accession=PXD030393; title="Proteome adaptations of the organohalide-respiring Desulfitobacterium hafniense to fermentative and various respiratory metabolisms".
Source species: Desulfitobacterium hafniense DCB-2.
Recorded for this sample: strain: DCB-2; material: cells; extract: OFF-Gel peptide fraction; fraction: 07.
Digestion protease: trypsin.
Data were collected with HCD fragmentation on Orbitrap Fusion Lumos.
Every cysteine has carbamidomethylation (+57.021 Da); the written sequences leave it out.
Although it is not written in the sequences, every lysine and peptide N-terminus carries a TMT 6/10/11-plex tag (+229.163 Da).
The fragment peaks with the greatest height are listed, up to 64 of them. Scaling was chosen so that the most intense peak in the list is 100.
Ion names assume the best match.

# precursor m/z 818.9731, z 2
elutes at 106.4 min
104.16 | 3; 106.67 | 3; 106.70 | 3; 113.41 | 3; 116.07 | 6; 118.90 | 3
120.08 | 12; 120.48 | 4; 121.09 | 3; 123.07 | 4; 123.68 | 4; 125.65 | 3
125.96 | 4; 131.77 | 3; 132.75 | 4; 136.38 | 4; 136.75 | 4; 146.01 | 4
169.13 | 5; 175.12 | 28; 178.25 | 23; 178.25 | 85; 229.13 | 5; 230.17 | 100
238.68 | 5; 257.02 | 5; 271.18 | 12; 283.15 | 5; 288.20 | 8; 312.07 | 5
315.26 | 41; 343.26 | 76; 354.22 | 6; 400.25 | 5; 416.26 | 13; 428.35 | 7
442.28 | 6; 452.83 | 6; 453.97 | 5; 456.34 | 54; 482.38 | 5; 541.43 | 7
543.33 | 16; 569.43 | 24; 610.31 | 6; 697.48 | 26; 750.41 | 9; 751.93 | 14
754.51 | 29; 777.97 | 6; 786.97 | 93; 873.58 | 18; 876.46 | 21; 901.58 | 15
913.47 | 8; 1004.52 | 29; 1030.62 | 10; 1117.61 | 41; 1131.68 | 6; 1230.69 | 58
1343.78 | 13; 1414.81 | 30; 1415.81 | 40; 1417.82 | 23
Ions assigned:
120.08	imm F
175.12	y1
230.17	whole tag
271.18	y2-NH3
288.20	y2
315.26	a1
343.26	b1
428.35	a2
442.28	y4-CH4SO
456.34	b2
541.43	a3
543.33	y5-CH4SO
569.43	b3
697.48	b4
754.51	b5
786.97	p-CH4SO++
873.58	a6
876.46	y8-CH4SO
901.58	b6
1004.52	y9-CH4SO
1030.62	b7
1117.61	y10-CH4SO
1131.68	b8
1230.69	y11-CH4SO
Best candidate: ILIQGFETAM(ox)LR (0.99)
Elemental formula: C71[13C]4H126N17[15N]O20S
Theoretical neutral mass: 1635.9221 Da
Mass error: +5.8 ppm